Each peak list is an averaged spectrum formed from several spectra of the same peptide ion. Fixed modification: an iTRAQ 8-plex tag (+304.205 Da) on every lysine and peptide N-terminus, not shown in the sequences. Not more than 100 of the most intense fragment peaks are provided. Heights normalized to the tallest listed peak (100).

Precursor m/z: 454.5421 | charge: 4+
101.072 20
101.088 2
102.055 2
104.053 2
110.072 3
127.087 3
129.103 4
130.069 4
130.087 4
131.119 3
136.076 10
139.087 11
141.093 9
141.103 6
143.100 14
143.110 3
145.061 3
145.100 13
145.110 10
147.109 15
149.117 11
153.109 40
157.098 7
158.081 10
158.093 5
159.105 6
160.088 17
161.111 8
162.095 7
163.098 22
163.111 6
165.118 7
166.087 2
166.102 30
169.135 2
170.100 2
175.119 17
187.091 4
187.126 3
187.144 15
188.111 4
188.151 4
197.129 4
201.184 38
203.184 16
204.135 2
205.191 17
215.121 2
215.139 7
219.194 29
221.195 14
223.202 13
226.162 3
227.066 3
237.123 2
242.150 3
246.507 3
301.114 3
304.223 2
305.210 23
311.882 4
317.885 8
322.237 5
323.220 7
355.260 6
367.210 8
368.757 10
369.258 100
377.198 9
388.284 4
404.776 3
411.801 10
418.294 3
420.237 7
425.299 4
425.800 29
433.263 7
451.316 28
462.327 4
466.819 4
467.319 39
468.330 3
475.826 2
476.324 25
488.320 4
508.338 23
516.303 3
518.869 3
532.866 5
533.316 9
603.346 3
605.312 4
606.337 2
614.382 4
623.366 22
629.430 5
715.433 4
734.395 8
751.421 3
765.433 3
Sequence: KITLQN[Deamidated]GK
How sure: almost certain, 99%
Alternatives: none close
Mods: deamidation on N6 | Share of listed intensity explained: 33% | Residues the ladder does not order: none
Fragment matches: 451.316: y1; 226.162: y1^2+; 508.338: y2; 623.366: y3; 751.421: y4; 369.258: b1^2+; 425.800: b2^2+; 476.324: b3^2+; 532.866: b4^2+; 606.337: y3-NH3; 734.395: y4-NH3; 467.319: b3-H2O^2+; 301.114: QN[Deamidated]G internal; 101.072: imm(Q); 305.210: tag ion

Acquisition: Derived from Escherichia coli. Which fragmentation method? HCD.